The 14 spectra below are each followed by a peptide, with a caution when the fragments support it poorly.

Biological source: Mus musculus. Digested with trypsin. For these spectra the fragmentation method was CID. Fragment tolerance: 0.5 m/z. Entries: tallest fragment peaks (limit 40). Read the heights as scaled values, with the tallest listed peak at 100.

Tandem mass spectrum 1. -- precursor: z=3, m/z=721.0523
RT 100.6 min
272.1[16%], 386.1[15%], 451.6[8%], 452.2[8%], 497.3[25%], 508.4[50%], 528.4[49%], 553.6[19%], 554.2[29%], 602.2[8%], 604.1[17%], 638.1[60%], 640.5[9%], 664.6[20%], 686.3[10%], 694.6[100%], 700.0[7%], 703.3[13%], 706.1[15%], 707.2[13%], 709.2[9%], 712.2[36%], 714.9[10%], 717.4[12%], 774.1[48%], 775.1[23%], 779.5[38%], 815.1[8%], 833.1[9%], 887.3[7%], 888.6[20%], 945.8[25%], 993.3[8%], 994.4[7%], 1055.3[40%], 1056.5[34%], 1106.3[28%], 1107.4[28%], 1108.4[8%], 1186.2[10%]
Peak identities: 272.1 (y2 +PR); 386.1 (y3 +N); 604.1 (y4 +W[Dioxidation]); 717.4 (y5 +L); 774.1 (y6 +G); 887.3 (y7 +L); 1055.3 (y9 +PA); 528.4 (y9(2+)); 664.6 (y11(2+) +C[Carbamidomethyl]L); 993.3 (b7); 497.3 (b7(2+)); 1106.3 (b8 +L); 554.2 (b8(2+)); 602.2 (b9(2+) +P); 638.1 (b10(2+) +A); 694.6 (b11(2+) +L); 779.5 (b13(2+) +GL); 888.6 (b14(2+) +W[Dioxidation]); 945.8 (b15(2+) +N); 775.1 (y6+i)
ID: [TMT6plex]-GIASFQC[Carbamidomethyl]LPALGLW[Dioxidation]NPR [90%]
Elemental formula: C95[13C]4H154N25[15N]O26S; Calculated monoisotopic mass: 2160.1353 Da; Mass error: -0.1 ppm; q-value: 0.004

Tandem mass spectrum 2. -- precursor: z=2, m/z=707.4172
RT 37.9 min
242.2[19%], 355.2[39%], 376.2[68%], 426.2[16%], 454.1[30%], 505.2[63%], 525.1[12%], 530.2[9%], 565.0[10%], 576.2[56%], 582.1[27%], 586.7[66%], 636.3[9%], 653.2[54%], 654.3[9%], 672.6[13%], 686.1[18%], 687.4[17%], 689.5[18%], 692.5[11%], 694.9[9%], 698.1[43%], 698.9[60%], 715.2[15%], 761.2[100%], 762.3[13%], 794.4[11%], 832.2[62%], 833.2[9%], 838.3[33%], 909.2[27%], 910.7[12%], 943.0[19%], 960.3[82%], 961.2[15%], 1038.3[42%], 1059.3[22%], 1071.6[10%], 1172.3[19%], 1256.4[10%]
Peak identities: 376.2 (y1 +K[TMT6plex]); 505.2 (y2 +E); 576.2 (y3 +A); 761.2 (y5 +GQ); 832.2 (y6 +A); 960.3 (y7 +Q); 1059.3 (y8 +V); 530.2 (y8(2+)); 1172.3 (y9 +L); 586.7 (y9(2+)); 355.2 (b3 +LQL); 454.1 (b4 +V); 582.1 (b5 +Q); 653.2 (b6 +A); 838.3 (b8 +GQ); 909.2 (b9 +A); 1038.3 (b10 +E); 686.1 (y4-18); 565.0 (b5-17); 426.2 (a4); 698.1 (p-18(2+)); 654.3 (b6+i); 762.3 (y5+i); 833.2 (y6+i); 961.2 (y7+i)
ID: LQLVQAGQAEK[TMT6plex] [99%]
Elemental formula: C59[13C]4H109N16[15N]O19; Calculated monoisotopic mass: 1412.8190 Da; Mass error: +0.6 ppm; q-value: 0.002

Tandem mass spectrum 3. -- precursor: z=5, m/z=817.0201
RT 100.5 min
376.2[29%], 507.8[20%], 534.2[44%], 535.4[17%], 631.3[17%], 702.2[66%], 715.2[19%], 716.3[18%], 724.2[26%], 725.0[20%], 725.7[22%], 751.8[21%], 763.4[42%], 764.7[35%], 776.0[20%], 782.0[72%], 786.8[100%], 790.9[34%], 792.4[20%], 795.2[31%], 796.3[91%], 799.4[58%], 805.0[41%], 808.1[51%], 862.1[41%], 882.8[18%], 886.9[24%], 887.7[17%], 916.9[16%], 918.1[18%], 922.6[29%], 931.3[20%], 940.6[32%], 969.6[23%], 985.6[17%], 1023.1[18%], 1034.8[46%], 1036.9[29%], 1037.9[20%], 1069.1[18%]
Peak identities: 376.2 (y1 +K[TMT6plex]); 534.2 (y3 +SA); 631.3 (y10(2+)); 782.0 (y12(2+) +DW); 862.1 (y13(2+) +C[Carbamidomethyl])
ID: [TMT6plex]-ATAELIWLNGK[TMT6plex]EEEELAC[Carbamidomethyl]DWSDSNPNISAK[TMT6plex] isolated at M+3 [40%]; else [TMT6plex]-ATAELIWLN[Deamidated]GK[TMT6plex]EEEELAC[Carbamidomethyl]DWSDSNPNISAK[TMT6plex] isolated at M+2 [15%]; else other [45%]

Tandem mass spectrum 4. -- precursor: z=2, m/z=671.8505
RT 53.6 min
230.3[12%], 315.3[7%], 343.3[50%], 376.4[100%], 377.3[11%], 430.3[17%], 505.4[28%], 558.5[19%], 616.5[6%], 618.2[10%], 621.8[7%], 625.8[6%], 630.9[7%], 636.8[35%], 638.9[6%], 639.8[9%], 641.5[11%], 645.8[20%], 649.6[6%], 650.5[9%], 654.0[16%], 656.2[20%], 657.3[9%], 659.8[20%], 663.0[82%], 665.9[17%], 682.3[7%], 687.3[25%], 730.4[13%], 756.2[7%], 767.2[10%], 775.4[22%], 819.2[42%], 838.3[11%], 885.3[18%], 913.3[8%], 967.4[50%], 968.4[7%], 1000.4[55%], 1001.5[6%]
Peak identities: 376.4 (y1 +K[TMT6plex]); 505.4 (y2 +E); 656.2 (y3 +C[Trioxidation]); 913.3 (y5 +QE); 1000.4 (y6 +S); 343.3 (b1 +[TMT6plex]-L); 430.3 (b2 +S); 558.5 (b3 +Q); 687.3 (b4 +E); 838.3 (b5 +C[Trioxidation]); 967.4 (b6 +E); 315.3 (a1); 663.0 (p-18(2+)); 377.3 (y1+i); 657.3 (y3+i); 968.4 (b6+i); 1001.5 (y6+i)
ID: [TMT6plex]-LSQEC[Trioxidation]EK[TMT6plex] [90%]
Elemental formula: C49[13C]8H97N11[15N]2O21S; Calculated monoisotopic mass: 1341.6852 Da; Mass error: +0.9 ppm; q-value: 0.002

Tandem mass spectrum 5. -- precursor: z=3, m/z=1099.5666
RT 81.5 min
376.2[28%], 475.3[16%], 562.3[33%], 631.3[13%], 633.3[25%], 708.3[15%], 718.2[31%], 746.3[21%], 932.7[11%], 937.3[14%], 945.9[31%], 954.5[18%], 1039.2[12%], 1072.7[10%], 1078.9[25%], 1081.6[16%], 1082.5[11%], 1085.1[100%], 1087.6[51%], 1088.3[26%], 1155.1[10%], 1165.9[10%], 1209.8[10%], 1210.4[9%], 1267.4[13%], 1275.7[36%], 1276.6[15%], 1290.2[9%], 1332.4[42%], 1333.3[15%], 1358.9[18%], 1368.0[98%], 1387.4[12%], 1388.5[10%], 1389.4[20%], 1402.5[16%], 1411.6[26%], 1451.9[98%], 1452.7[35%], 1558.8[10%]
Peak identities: 376.2 (y1 +K[TMT6plex]); 475.3 (y2 +V); 562.3 (y3 +S); 633.3 (y4 +A); 746.3 (y5 +L); 1290.2 (y24(2+)); 631.3 (b4); 718.2 (b5 +S); 1402.5 (b12); 1039.2 (b19(2+)); 1275.7 (b24(2+)); 1332.4 (b25(2+) +L); 1368.0 (b26(2+) +A); 1411.6 (b27(2+) +S); 1210.4 (b23-18(2+)); 1451.9 (b28-18(2+))
ID: [TMT6plex]-NSSLSPGLNTSN[Deamidated]GDGSETETTSAILASVK[TMT6plex] [65%]; else [TMT6plex]-NSSLSPGLN[Deamidated]TSNGDGSETETTSAILASVK[TMT6plex] [10%]; else [TMT6plex]-NSSLSPGLNTSNGDGSETETTSAILASVK[TMT6plex] isolated at M+1 [10%]; else other [15%]

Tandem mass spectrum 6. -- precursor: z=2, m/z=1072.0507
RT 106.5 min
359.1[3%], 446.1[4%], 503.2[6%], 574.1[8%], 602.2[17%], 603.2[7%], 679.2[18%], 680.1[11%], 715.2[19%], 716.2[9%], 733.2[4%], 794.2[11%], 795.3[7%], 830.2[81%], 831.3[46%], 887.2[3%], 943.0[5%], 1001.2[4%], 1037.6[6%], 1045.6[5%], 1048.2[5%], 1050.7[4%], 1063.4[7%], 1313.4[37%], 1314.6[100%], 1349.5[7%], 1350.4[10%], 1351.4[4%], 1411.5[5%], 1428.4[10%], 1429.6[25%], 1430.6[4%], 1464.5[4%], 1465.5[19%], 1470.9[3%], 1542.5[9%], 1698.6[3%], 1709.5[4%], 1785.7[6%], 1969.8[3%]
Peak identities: 679.2 (y5); 794.2 (y6 +D); 1313.4 (y11); 1428.4 (y12 +N[Deamidated]); 359.1 (b1 +[TMT6plex]-E); 446.1 (b2 +S); 503.2 (b3 +G); 602.2 (b4 +V); 715.2 (b5 +I); 830.2 (b6 +N[Deamidated]); 887.2 (b7 +G); 1349.5 (b11); 1464.5 (b12 +D); 1411.5 (y12-17); 574.1 (a4); 603.2 (b4+i); 716.2 (b5+i); 795.3 (y6+i); 831.3 (b6+i)
ID: [TMT6plex]-ESGVIN[Deamidated]GLFSDDMLFLR [99%]
Elemental formula: C93[13C]4H152N21[15N]O30S; Calculated monoisotopic mass: 2142.0870 Da; Mass error: -0.1 ppm; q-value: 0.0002

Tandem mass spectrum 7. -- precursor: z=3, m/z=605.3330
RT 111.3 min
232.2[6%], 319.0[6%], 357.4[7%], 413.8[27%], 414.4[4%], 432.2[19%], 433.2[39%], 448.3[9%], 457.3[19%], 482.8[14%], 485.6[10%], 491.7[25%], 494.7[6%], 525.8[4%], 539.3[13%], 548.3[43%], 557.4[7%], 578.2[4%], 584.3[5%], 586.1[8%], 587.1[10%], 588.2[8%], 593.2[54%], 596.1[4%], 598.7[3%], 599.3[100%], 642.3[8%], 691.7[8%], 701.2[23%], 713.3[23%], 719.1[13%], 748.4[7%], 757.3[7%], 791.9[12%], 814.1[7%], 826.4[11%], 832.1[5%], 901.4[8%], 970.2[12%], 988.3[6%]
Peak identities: 319.0 (y3 +SGR); 432.2 (y4 +L); 719.1 (y7 +DGD); 901.4 (y9 +S[Dehydrated]L); 988.3 (y10 +S); 494.7 (y10(2+)); 642.3 (b4); 713.3 (b5 +A); 826.4 (b6 +L); 413.8 (b6(2+)); 457.3 (b7(2+) +S); 491.7 (b8(2+) +S[Dehydrated]); 548.3 (b9(2+) +L); 748.4 (b13(2+)); 791.9 (b14(2+) +S); 586.1 (y6-18); 485.6 (y10-18(2+)); 482.8 (b8-18(2+)); 539.3 (b9-18(2+)); 587.1 (y12(2+) or y6-17); 701.2 (y7-18 or y14(2+)); 599.3 (p-18(3+))
ID: [TMT6plex]-LAVEALSS[Dehydrated]LDGDLSGR [50%]; else [TMT6plex]-LAVEALSSLDGD[Dehydrated]LSGR [15%]; else [TMT6plex]-LAVEALS[Dehydrated]SLDGDLSGR [15%]; else [TMT6plex]-LAVEALSSLD[Dehydrated]GDLSGR [5%]

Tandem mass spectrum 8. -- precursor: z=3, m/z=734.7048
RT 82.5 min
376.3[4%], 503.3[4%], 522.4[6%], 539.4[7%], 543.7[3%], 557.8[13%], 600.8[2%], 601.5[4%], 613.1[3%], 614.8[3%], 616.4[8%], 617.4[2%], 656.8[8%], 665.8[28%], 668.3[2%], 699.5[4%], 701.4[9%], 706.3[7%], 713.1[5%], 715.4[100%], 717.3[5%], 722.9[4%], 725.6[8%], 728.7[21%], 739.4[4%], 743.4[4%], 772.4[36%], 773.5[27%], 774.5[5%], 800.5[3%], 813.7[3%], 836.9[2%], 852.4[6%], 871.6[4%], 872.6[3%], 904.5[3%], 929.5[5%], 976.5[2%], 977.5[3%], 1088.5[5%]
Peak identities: 772.4 (y6); 1088.5 (y9 +NSD); 522.4 (b7(2+)); 557.8 (b8(2+) +A); 614.8 (b9(2+) +N); 715.4 (b11(2+) +SD); 836.9 (b13(2+) +EL); 728.7 (p-18(3+))
ID: [TMT6plex]-TLHDFEAANSDELNLQR [45%]; else other [55%]

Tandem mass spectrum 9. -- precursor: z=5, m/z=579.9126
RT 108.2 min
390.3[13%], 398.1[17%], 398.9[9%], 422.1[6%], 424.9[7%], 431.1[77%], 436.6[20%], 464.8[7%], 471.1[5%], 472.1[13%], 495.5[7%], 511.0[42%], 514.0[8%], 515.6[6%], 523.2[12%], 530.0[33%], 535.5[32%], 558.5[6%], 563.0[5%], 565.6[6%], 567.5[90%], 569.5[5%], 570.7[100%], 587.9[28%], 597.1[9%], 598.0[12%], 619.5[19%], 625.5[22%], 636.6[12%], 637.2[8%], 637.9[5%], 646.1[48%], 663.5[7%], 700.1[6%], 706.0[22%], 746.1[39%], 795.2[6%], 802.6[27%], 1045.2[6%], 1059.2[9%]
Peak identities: 472.1 (y3 +C[Carbamidomethyl]HR); 795.2 (y6 +PPE); 398.1 (y6(2+)); 646.1 (y11(2+)); 431.1 (y11(3+)); 587.9 (y15(3+)); 625.5 (y16(3+) +L); 706.0 (y18(3+) +QL); 619.5 (b3 +[TMT6plex]-FEL); 390.3 (b4(2+) +C[Carbamidomethyl]); 511.0 (b6(2+) +QL); 567.5 (b7(2+) +L); 746.1 (b10(2+) +PLF); 802.6 (b11(2+) +L)
ID: [TMT6plex]-FELC[Carbamidomethyl]QLLPLFLPPTTVPPEC[Carbamidomethyl]HR isolated at M+2 [90%]
Elemental formula: C131[13C]4H210N31[15N]O34S2; Calculated monoisotopic mass: 2892.5233 Da; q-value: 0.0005

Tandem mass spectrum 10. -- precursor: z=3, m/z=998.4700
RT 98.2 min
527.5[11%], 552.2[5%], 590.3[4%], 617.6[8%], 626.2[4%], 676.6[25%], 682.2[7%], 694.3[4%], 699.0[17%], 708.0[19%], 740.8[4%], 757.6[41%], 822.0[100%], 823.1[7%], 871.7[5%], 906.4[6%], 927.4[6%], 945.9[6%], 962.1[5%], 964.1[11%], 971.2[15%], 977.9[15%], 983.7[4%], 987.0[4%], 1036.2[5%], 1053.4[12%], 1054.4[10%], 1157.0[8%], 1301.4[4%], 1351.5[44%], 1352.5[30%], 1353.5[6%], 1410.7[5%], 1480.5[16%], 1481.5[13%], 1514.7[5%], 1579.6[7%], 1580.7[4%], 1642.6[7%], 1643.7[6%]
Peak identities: 682.2 (y5); 1351.5 (y11); 676.6 (y11(2+)); 1480.5 (y12 +E); 740.8 (y12(2+)); 1579.6 (y13 +V); 871.7 (y14(2+) +Y); 971.2 (y16(2+) +PT); 552.2 (b2 +[TMT6plex]-H[Carbamidomethyl]Q); 1053.4 (b6); 527.5 (b6(2+)); 626.2 (b8(2+) +PT); 708.0 (b9(2+) +Y); 757.6 (b10(2+) +V); 1642.6 (b11 +E); 822.0 (b11(2+)); 977.9 (b14(2+) +PTN); 1157.0 (b17(2+) +DEI); 699.0 (b9-18(2+)); 1054.4 (b6+i); 1352.5 (y11+i); 1481.5 (y12+i); 1580.7 (y13+i); 1643.7 (b11+i)
ID: [TMT6plex]-H[Carbamidomethyl]QPQEFPTYVEPTNDEIC[Carbamidomethyl]EAFR [35%]; else other [65%]

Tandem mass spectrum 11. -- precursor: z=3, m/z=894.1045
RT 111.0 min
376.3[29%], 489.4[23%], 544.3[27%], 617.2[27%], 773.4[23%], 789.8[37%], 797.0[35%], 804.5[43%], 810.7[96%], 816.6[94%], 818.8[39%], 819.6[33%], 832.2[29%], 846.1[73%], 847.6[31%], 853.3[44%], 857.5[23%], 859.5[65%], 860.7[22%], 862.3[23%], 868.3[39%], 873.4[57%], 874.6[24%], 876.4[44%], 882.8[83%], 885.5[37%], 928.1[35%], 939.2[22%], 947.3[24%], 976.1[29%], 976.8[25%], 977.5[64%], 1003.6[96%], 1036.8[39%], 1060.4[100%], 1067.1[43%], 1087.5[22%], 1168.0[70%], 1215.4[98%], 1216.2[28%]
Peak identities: 804.5 (y7); 617.2 (b4); 1087.5 (b8); 789.8 (b12(2+)); 846.1 (b13(2+) +I); 939.2 (b15(2+) +DA); 1003.6 (b16(2+) +E); 1060.4 (b17(2+) +I); 1168.0 (b19(2+) +NT); 857.5 (y8-18); 544.3 (y5-18 or b8(2+))
ID: [TMT6plex]-SVNSPPLYC[Carbamidomethyl]NSEIDAEINTLQS [60%]; else other [40%]

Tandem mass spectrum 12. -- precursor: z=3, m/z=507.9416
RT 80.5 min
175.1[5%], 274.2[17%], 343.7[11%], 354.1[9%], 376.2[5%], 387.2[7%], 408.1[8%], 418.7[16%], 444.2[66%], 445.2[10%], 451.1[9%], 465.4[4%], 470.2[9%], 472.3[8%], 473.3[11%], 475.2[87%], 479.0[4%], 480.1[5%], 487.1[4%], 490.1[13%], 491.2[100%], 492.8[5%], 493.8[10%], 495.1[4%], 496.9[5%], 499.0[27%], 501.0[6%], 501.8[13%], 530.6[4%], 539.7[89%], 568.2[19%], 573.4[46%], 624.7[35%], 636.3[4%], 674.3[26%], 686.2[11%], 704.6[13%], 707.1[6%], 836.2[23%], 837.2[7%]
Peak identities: 175.1 (y1 +R); 274.2 (y2 +V); 387.2 (y3 +L); 444.2 (y4 +G); 573.4 (y5 +E); 686.2 (y6 +L); 343.7 (y6(2+)); 408.1 (y7(2+) +E); 472.3 (y9(2+) +GA); 636.3 (b4); 707.1 (b5 +A); 836.2 (b6 +E); 418.7 (b6(2+)); 475.2 (b7(2+) +L); 539.7 (b8(2+) +E); 568.2 (b9(2+) +G); 624.7 (b10(2+) +L); 674.3 (b11(2+) +V); 530.6 (b8-18(2+)); 501.8 (p-18(3+)); 445.2 (y4+i); 837.2 (b6+i)
ID: [TMT6plex]-N[Deamidated]FSGAELEGLVR [90%]
Elemental formula: C64[13C]4H109N16[15N]O22; Calculated monoisotopic mass: 1520.8038 Da; Mass error: -0.5 ppm; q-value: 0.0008

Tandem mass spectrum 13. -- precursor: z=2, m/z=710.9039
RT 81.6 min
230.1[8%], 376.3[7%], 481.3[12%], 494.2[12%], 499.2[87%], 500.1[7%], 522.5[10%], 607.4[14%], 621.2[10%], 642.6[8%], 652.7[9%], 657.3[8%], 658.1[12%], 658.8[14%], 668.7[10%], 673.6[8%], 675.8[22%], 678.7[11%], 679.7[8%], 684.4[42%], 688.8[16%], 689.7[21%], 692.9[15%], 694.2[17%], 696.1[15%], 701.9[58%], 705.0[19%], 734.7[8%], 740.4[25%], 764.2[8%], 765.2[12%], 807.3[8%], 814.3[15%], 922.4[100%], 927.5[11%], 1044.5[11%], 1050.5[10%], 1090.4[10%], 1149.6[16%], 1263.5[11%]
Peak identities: 499.2 (y4); 814.3 (y7 +SID); 927.5 (y8 +I); 1090.4 (y9 +Y); 494.2 (b2 +[TMT6plex]-TY); 607.4 (b3 +I); 694.2 (b4 +S); 807.3 (b5 +I); 922.4 (b6 +D); 1050.5 (b7 +Q); 1149.6 (b8 +V); 481.3 (y4-18); 701.9 (p-18(2+)); 500.1 (y4+i)
ID: [TMT6plex]-TYISIDQVPR [99%]
Elemental formula: C61[13C]4H106N15[15N]O19; Calculated monoisotopic mass: 1419.7925 Da; Mass error: +0.5 ppm; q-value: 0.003; Peptide ends: one end was not made by the enzyme

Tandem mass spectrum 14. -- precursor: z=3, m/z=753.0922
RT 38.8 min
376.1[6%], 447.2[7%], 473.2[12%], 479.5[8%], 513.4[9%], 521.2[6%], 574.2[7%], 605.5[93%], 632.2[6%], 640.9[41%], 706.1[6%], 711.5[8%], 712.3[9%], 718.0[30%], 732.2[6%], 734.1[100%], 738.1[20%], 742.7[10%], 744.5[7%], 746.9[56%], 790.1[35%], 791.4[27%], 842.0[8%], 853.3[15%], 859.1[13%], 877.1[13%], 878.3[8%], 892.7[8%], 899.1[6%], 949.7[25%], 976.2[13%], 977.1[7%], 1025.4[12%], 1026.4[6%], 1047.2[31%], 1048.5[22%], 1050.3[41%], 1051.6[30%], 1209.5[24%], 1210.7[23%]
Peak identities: 376.1 (y1 +K[TMT6plex]); 473.2 (y2 +P); 1025.4 (y7); 1209.5 (y9 +PS); 605.5 (y9(2+)); 640.9 (y10(2+) +A); 734.1 (y12(2+) +SV); 791.4 (y13(2+) +D); 842.0 (y14(2+) +T); 899.1 (y15(2+) +N); 949.7 (y16(2+) +T); 574.2 (b3 +[TMT6plex]-ETN); 790.1 (b5 +TD); 877.1 (b6 +S); 976.2 (b7 +V); 1047.2 (b8 +A); 892.7 (b15(2+)); 859.1 (b6-18); 706.1 (b12-18(2+)); 746.9 (p-18(3+)); 878.3 (b6+i); 977.1 (b7+i); 1026.4 (y7+i)
ID: [TMT6plex]-ETNTDSVAPSPTVVRPK[TMT6plex] isolated at M+1 [99%]
Elemental formula: C92[13C]8H168N24[15N]2O32; Calculated monoisotopic mass: 2255.2527 Da; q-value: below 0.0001